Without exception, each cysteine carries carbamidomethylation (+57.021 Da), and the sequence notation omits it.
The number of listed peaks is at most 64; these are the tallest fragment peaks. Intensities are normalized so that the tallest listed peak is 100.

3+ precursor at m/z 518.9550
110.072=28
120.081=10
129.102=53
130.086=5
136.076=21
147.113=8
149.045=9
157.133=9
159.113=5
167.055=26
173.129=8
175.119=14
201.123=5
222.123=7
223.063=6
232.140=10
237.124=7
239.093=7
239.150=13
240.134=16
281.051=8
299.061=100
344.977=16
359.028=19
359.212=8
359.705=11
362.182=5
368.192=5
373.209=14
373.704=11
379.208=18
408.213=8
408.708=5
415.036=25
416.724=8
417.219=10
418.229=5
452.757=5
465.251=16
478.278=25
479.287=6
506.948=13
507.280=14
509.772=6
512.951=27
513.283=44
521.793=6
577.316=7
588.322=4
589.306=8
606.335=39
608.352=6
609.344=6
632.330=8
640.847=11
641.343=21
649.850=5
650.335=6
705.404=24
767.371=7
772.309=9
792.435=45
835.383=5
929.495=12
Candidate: QKQQIHSVQVFGR [99%]
Mods: none
Elemental formula: C68H111N23O19
Calculated monoisotopic mass: 1553.8427 Da
Cleavages seen: 10 of 12
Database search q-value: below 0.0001
Peak assignments: 175.119 y1, 232.140 y2, 379.208 y3, 478.278 y4, 606.335 y5, 705.404 y6, 792.435 y7, 929.495 y8, 465.251 y8^2, 521.793 y9^2, 649.850 y11^2, 513.283 b4, 362.182 y3-NH3, 589.306 y5-NH3, 640.847 y11-H2O^2, 641.343 y11-NH3^2, 239.150 b2-H2O, 240.134 b2-NH3, 120.081 b2-H2O^2, 368.192 b3-NH3, 608.352 b5-H2O, 373.209 b6-H2O^2, 373.704 b6-NH3^2, 416.724 b7-H2O^2, 417.219 b7-NH3^2, 512.951 precursor-H2O^3, 110.072 immonium H

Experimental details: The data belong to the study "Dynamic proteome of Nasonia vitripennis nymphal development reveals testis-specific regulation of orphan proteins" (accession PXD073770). Sample origin: Nasonia vitripennis. Tissues crushed in liquid nitrogen, lysed in PBS with 0.1% SDS and protease inhibitors; 15 µg short-run SDS-PAGE, single band in-gel reduced, alkylated, trypsin-digested; label-free nanoLC-MS/MS on Q Exactive HF. The enzyme used for digestion was trypsin. Run on Q Exactive HF.